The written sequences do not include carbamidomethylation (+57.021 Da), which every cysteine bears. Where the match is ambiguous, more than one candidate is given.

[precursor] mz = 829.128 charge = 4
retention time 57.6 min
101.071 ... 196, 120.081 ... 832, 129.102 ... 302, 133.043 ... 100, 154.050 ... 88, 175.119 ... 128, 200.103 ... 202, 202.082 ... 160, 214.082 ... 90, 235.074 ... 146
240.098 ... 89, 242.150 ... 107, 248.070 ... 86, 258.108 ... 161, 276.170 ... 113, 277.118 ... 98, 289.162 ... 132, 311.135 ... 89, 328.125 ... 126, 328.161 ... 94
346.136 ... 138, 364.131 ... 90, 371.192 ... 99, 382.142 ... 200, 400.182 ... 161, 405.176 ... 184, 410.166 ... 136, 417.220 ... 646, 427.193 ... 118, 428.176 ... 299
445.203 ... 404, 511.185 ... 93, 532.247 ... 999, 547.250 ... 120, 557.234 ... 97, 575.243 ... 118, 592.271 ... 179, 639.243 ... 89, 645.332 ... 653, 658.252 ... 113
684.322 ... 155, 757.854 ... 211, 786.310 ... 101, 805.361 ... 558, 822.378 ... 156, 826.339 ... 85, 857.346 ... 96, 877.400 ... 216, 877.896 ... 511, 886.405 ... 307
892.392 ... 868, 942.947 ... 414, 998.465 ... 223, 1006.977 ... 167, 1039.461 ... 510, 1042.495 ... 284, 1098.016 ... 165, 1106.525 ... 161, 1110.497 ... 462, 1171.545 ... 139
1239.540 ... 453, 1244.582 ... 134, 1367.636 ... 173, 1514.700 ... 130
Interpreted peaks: 532.247 y_4; 892.392 y_7; 120.081 imm F; 645.332 y_5; 417.220 y_3; 805.361 y_6; 877.896 y_14-NH3²⁺; 1039.461 y_8; 1110.497 y_9; 1239.540 y_10; 942.947 y_15²⁺; 445.203 b_5; 886.405 y_14²⁺; 428.176 b_5-NH3; 1042.495 y_17²⁺; 998.465 y_16-NH3²⁺; 877.400 y_14-H2O²⁺; 757.854 y_12²⁺; 200.103 internal-QA; 382.142 internal-FSM(ox); 101.071 imm Q; 405.176 internal-FEQ; 592.271 b_6; 1367.636 y_11; 1006.977 y_16²⁺; 1098.016 y_18-NH3²⁺; 258.108 internal-EQ; 1106.525 y_18²⁺; 202.082 internal-SN; 822.378 y_13²⁺; 684.322 y_11²⁺; 235.074 internal-SM(ox); 346.136 b_4; 1244.582 y_20²⁺; 289.162 y_2; 1514.700 y_12; 175.119 y_1; 328.125 b_4-H2O; 427.193 b_5-H2O; 575.243 b_6-NH3; 276.170 internal-FK; 242.150 internal-QI; 133.043 imm C(cam); 371.192 internal-IQE; 277.118 internal-FE; 328.161 internal-QAQ; 511.185 internal-SM(ox)FE; 364.131 internal-FSM(ox)-H2O; 214.082 b_3-H2O; 240.098 internal-EQ-H2O; 248.070 internal-SC; 826.339 b_8
ID: GSSNVFSM(ox)FEQAQIQEFKEAFSCIDQNR (very strong, 99%)
Modifications: oxidation on M8
Theoretical neutral mass: 3312.4816 Da
Matched intensity: 90%
Cleavages seen: 22 of 27
Source protein: Myosin regulatory light chain 2, atrial isoform (MYL7, Q01449)
Order not shown by the fragments: G1-N4, S7-M8, F9-E10

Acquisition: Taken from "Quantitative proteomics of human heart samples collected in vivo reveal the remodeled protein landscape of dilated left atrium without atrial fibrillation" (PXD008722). Sample source (organism): Homo sapiens. Sample conditions: material: right atrium biopsy; clinical group: mitral valve regurgitation; fraction: 4. enzyme=trypsin. MS instrument: Q Exactive | fragmentation: HCD.